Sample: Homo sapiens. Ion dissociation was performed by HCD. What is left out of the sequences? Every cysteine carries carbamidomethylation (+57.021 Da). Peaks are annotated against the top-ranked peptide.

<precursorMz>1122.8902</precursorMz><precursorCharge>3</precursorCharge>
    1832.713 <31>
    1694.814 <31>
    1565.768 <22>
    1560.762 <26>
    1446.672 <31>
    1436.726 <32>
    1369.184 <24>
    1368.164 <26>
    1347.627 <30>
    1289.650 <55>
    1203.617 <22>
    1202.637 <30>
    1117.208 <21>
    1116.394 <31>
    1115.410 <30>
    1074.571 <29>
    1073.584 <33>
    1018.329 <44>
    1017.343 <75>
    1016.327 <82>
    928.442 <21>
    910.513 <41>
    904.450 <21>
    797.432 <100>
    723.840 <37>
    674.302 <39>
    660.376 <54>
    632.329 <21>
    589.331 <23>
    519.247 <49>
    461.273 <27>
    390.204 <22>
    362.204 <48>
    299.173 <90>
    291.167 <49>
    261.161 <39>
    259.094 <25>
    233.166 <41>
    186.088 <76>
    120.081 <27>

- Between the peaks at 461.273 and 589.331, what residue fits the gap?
  Difference 128.058, in line with glutamine (Q) (residue mass 128.059).

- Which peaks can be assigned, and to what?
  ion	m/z
y(3)+ +SGK	291.167
y(4)+ +A	362.204
y(5)+ +V	461.273
y(6)+ +Q	589.331
y(7)+ +A	660.376
y(8)+ +H	797.432
y(9)+ +I	910.513
y(10)+ +Y	1073.584
y(11)+ +E	1202.637
y(12)+ +S	1289.650
y(13)+ +F	1436.726
y(14)+ +E	1565.768
y(15)+ +E	1694.814
y(16)++ +L	904.450
y(25)++	1368.164
b(2)+ +LF	261.161
b(3)+ +E	390.204
b(4)+ +E	519.247
b(5)+ +I	632.329
b(12)+	1347.627
b(12)++	674.302
b(13)+ +V	1446.672
b(13)++	723.840
a(2)+	233.166
precursor-NH3+++	1117.208
internal EE	259.094
internal AQV	299.173
imm. F	120.081

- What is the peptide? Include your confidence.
  LFEEIDKDGNGEVLLEEFSEYIHAQVASGK
Conf.: confident

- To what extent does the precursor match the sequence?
  The calculated m/z comes out at 1122.8841, for an error of +5.5 ppm.

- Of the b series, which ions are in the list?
  b2, b3, b4, b5, b12 and b13.

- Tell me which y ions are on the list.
  y3, y4, y5, y6, y7, y8, y9, y10, y11, y12, y13, y14, y15, y16 and y25.

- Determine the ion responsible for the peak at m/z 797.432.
  m/z 797.432 is assigned as y(8)+, that is, the last 8 residues (HAQVASGK), charge 1+.